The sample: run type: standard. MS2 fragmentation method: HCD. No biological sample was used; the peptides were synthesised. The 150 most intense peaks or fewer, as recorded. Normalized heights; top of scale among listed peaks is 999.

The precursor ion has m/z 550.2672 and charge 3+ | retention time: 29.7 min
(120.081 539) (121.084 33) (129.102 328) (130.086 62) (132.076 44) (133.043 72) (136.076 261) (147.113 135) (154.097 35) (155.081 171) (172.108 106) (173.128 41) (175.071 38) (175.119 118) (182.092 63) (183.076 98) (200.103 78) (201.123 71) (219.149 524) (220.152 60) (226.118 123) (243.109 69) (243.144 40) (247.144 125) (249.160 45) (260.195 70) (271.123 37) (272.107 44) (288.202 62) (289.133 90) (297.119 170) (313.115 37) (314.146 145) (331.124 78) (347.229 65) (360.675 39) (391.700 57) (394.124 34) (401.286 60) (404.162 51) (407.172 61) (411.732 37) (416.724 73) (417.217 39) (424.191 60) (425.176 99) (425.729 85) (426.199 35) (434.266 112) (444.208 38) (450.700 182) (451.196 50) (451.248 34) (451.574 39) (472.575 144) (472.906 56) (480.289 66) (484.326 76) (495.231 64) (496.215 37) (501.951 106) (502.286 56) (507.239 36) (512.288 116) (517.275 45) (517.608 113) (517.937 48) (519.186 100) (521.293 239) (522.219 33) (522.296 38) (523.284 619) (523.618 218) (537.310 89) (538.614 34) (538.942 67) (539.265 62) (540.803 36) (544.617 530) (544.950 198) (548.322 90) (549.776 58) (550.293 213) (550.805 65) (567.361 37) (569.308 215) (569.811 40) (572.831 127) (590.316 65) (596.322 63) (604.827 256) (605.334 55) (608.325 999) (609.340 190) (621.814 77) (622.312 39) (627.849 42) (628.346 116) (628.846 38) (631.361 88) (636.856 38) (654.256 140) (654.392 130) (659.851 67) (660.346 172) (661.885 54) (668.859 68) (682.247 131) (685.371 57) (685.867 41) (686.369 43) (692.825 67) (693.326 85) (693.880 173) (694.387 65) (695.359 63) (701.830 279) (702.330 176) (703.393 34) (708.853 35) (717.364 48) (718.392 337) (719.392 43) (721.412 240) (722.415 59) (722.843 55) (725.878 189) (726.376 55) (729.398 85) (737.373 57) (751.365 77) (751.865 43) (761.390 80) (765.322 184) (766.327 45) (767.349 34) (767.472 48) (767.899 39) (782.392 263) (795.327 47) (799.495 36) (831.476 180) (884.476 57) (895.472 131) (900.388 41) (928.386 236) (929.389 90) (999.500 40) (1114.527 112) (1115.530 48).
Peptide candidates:
1) FVC(cam)KDDYLSSSSLK: 0.99
Calculated mass: 1647.7814 Da; Precursor error: -1.0 ppm; Intensity explained: 36%; Measured neutral mass: 1647.780 Da
Peaks accounted for: y6 608.325; immonium F 120.081; a2 219.149; y1-H2O 129.102; y12^2 701.830; immonium Y 136.076; y7 721.412; y5 521.293; b7 928.386; b6 765.322; y12^2+i 702.330; y1 147.113; b2 247.144; y10 1114.527; int C(cam)KDD 519.186; b7+i 929.389; y12-H2O^2+i 693.326; y11^2 621.814; y13^2 751.365; immonium C(cam) 133.043; y2 260.195; y12-H2O^2 692.825; y3 347.229; y6-H2O 590.316; y1-NH3 130.086; b3 407.172; a2+i 220.152; y7+i 722.415; y8 884.476; int C(cam)KD 404.162; y10+i 1115.530; b6+i 766.327; y13^2+i 751.865; a7 900.388; y9 999.500; y11^2+i 622.312; y5+i 522.296; y7-H2O 703.393; int DDY 394.124; immonium F+i 121.084; int KDDY 522.219